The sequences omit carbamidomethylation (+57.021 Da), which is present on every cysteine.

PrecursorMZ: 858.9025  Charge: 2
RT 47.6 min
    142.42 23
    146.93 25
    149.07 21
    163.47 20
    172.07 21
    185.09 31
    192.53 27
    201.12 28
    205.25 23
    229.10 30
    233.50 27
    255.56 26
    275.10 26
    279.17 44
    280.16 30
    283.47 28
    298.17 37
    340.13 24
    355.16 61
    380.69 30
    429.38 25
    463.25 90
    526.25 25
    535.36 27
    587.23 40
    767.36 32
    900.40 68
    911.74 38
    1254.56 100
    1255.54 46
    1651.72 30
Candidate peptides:
- ANKPASSDEPEQPSLF (confidence 0.60)
Matched peaks: y2 at 279.17, y4 at 463.25, b9 at 900.40, b12 at 1254.56, b15-H2O 2+ at 767.36, internal PSL-H2O at 280.16, internal PSL at 298.17, internal PEQ at 355.16, internal PASSDE at 587.23

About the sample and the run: The digest was prepared with trypsin. The instrument was Orbitrap Fusion Lumos, and the fragmentation method was HCD.